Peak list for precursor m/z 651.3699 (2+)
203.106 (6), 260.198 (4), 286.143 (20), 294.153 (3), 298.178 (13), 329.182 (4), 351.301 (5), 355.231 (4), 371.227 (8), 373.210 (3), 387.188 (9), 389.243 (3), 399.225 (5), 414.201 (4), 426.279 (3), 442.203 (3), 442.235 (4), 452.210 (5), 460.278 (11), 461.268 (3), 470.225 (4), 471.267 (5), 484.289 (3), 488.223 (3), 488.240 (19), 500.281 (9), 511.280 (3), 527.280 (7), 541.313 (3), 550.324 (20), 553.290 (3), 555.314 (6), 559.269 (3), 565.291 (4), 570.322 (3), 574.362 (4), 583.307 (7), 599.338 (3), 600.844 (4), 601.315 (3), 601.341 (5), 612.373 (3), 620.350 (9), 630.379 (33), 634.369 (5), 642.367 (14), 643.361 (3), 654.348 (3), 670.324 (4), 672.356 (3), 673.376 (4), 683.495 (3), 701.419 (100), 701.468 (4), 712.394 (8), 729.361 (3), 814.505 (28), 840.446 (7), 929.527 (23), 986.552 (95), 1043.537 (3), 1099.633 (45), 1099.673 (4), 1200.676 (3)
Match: TTLGDIADLAALK
Chance of being right: 0.70
Not ruled out: TTLGDIDALAALK 0.05
The peaks leave doubt about the order of one residue pair.
Measured neutral mass: 1300.725 Da
Labelled peaks for the first candidate: 260.198 y2, 630.379 y6, 701.419 y7, 814.505 y8, 929.527 y9, 986.552 y10, 1099.633 y11, 550.324 y11++, 1200.676 y12, 600.844 y12++, 203.106 b2, 373.210 b4, 488.240 b5, 601.315 b6, 672.356 b7, 612.373 y6-H2O, 541.313 y11-H2O++, 298.178 b3-H2O, 470.225 b5-H2O, 583.307 b6-H2O, 654.348 b7-H2O, 642.367 p-H2O++, 387.188 TLGD internal, 399.225 LGDI internal, 601.341 y12++ 13C

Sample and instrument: Digest: trypsin. Measurements were performed with timsTOF Pro as the instrument.